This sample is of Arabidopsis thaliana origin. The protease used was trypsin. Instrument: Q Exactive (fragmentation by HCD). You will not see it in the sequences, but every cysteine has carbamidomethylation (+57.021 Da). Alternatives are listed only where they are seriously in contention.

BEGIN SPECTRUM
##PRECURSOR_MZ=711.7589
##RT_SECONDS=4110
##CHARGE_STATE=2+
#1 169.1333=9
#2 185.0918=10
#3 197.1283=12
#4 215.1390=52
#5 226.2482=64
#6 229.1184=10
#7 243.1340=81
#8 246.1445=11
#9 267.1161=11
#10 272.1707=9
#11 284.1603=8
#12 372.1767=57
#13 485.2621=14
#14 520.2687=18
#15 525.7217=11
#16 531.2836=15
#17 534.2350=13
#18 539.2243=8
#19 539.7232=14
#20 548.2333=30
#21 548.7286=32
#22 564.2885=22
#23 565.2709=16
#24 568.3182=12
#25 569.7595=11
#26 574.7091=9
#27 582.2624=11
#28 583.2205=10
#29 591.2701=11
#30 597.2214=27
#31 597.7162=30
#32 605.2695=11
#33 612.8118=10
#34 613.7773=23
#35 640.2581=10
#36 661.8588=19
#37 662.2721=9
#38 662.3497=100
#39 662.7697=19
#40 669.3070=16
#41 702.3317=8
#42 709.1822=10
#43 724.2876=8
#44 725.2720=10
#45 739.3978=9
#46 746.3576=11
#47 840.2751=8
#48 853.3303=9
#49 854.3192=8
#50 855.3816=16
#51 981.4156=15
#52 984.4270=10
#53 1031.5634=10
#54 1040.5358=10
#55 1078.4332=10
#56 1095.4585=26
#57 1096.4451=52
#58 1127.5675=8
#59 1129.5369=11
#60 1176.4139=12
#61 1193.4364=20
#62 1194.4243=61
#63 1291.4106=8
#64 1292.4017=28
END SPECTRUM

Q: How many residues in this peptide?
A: The peptide has 12 residues.

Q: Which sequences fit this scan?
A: LEEIS[Phospho]DGES[Phospho]GNI
Estimated confidence: 99%

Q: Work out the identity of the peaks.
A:
215.1390	a2
229.1184	y2-NH3
243.1340	b2
246.1445	y2
372.1767	b3
485.2621	b4
662.7697	precursor-H3PO4²⁺
669.3070	b6-H3PO4
840.2751	y8-H3PO4
855.3816	b8-H3PO4
1193.4364	b11-H3PO4
1291.4106	b11
1292.4017	y11-NH3

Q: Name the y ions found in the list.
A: y2.

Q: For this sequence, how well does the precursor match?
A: The error is +2.2 ppm, given a calculated m/z of 711.7573.

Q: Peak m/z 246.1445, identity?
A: At m/z 246.1445: y2, corresponding to the last 2 residues (NI), charge 1+.

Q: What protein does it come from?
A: Protein EMSY-LIKE 3 (EML3, F4K2F0), residues 386 to 397.